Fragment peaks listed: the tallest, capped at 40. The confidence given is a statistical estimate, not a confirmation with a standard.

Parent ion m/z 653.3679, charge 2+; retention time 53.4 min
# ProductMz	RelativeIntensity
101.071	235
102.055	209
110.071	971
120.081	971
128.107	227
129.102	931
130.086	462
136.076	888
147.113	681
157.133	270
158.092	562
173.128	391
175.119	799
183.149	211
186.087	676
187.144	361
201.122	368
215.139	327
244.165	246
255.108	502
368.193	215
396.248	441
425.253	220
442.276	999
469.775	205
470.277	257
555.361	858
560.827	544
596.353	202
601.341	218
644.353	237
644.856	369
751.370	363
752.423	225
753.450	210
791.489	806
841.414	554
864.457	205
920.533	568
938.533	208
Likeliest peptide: NASLEHVLPGLR
Estimated confidence: confident, 99%
Elemental formula: C57H96N18O17; Share of listed intensity explained: 55%; Cleavages seen: 6 of 11; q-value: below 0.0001
Explained peaks:
175.119	y1
442.276	y4
555.361	y5
791.489	y7
396.248	y7^2
920.533	y8
560.827	y10^2
186.087	b2
751.370	b7
864.457	b8
425.253	y4-17
255.108	b3-18
368.193	b4-18
158.092	a2
644.856	precursor-17^2
173.128	int. SL-28
201.122	int. SL
102.055	immonium E
110.071	immonium H

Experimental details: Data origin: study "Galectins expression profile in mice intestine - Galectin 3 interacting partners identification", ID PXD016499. Taxon: Mus musculus. The sample: strain: C57BL/6; material: jejunum enterocytes. Proteins were digested with trypsin. Fragmentation = HCD.